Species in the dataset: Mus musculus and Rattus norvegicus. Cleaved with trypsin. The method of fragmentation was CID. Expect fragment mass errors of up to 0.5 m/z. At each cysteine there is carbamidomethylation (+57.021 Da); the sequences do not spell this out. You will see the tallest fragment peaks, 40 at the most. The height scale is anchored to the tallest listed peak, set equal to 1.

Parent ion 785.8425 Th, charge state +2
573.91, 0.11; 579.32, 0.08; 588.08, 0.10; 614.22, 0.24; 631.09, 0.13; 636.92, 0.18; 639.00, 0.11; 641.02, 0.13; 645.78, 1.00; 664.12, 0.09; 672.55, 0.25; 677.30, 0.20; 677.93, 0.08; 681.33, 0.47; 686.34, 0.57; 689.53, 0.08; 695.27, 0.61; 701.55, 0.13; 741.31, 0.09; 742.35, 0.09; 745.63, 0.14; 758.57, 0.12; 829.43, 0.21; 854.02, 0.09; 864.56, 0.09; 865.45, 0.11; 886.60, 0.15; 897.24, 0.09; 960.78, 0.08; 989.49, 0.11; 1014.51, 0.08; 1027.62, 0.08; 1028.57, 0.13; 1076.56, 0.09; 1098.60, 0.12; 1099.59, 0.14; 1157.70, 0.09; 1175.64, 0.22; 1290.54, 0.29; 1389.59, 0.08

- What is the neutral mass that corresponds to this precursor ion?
  1569.670 Da; that is (m/z − 1.00728) times 2.

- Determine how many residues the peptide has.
  Residues: 13.

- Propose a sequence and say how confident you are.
  YEHALSQCSVDVY
Reliability: high
Alternative assignments: none found

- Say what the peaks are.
  742.35	y(6)
614.22	b(5)
701.55	b(6)
829.43	b(7)
989.49	b(8)
1076.56	b(9)
1175.64	b(10)
1290.54	b(11)
645.78	b(11)^2
1389.59	b(12)
1157.70	b(10)-18
686.34	b(12)-18^2
695.27	b(12)^2 or y(12)-18^2

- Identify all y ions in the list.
  y6.

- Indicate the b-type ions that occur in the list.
  b5, b6, b7, b8, b9, b10, b11 and b12.

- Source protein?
  Dynactin subunit 1 (Dctn1, O08788, Mus musculus), residues 670 to 682; number of other genes with the same peptide: 2.

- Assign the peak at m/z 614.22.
  Ion b(5) is the peak at m/z 614.22: the first 5 residues (YEHAL), charge 1+.